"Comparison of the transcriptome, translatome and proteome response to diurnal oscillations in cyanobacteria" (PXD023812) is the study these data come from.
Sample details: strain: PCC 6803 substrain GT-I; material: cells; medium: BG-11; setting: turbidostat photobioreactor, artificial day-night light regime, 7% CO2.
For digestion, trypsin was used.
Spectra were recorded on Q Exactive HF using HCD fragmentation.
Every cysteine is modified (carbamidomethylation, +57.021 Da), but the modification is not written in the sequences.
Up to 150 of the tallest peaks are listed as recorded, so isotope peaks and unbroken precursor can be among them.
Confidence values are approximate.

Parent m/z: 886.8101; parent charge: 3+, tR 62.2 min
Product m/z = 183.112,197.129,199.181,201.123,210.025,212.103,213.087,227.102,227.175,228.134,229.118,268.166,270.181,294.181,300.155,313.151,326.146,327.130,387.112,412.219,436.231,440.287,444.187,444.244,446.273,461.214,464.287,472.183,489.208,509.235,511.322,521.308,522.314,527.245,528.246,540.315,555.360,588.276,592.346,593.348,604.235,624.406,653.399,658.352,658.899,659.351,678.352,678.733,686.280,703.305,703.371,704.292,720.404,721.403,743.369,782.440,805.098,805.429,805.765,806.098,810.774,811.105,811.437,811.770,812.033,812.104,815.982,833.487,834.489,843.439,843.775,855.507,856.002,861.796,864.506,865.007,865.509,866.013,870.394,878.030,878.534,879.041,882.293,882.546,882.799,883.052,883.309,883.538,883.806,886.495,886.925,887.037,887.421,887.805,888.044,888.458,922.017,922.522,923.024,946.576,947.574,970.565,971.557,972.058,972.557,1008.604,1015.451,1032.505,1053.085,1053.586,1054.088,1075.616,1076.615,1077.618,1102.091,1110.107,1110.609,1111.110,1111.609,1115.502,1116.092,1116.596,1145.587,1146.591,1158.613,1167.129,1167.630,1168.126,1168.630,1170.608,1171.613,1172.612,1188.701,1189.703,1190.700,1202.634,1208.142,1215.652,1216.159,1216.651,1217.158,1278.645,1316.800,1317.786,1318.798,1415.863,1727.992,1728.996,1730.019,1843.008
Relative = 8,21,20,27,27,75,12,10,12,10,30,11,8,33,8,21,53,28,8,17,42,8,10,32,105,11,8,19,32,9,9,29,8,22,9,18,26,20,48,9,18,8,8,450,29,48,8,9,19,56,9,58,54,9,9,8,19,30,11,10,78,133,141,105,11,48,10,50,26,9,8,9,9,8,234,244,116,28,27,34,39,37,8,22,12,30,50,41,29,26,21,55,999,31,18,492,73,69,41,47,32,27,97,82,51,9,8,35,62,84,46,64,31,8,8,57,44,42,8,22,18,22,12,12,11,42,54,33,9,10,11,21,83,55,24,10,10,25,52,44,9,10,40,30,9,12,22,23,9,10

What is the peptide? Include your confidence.
IDPNNYVDPSQVKLELLQAGGLFK
Estimated probability: 0.99

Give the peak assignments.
[(294.18, "y2"), (464.29, "y4"), (521.31, "y5"), (592.35, "y6"), (720.40, "y7"), (833.49, "y8"), (946.58, "y9"), (1075.62, "y10"), (1188.70, "y11"), (1316.80, "y12"), (658.90, "y12(2+)"), (1415.86, "y13"), (815.98, "y15(2+)"), (1727.99, "y16"), (864.51, "y16(2+)"), (922.02, "y17(2+)"), (971.56, "y18(2+)"), (1053.09, "y19(2+)"), (1110.11, "y20(2+)"), (1167.13, "y21(2+)"), (1215.65, "y22(2+)"), (810.77, "y22(3+)"), (229.12, "b2"), (1115.50, "b10"), (446.27, "y4-18"), (703.37, "y7-17"), (855.51, "y16-18(2+)"), (1158.61, "y21-17(2+)"), (201.12, "a2"), (228.13, "internal GGL"), (313.15, "internal PSQ"), (326.15, "internal PNN"), (327.13, "internal DPN"), (412.22, "internal PSQV"), (489.21, "internal PNNY"), (540.32, "internal PSQVK"), (588.28, "internal PNNYV"), (653.40, "internal PSQVKL"), (703.31, "internal PNNYVD"), (522.31, "y5 13C"), (593.35, "y6 13C"), (721.40, "y7 13C"), (811.11, "y22(3+) 13C"), (811.44, "y22(3+) 13C2"), (811.77, "y22(3+) 13C3"), (834.49, "y8 13C"), (856.00, "y16-18(2+) 13C"), (865.01, "y16(2+) 13C"), (865.51, "y16(2+) 13C2"), (866.01, "y16(2+) 13C3"), (922.52, "y17(2+) 13C"), (923.02, "y17(2+) 13C2"), (947.57, "y9 13C"), (972.06, "y18(2+) 13C"), (972.56, "y18(2+) 13C2"), (1053.59, "y19(2+) 13C"), (1054.09, "y19(2+) 13C2"), (1076.62, "y10 13C"), (1077.62, "y10 13C2"), (1110.61, "y20(2+) 13C"), (1111.11, "y20(2+) 13C2"), (1111.61, "y20(2+) 13C3"), (1167.63, "y21(2+) 13C"), (1168.13, "y21(2+) 13C2"), (1168.63, "y21(2+) 13C3"), (1189.70, "y11 13C"), (1190.70, "y11 13C2"), (1216.16, "y22(2+) 13C"), (1216.65, "y22(2+) 13C2"), (1217.16, "y22(2+) 13C3"), (1729.00, "y16 13C")]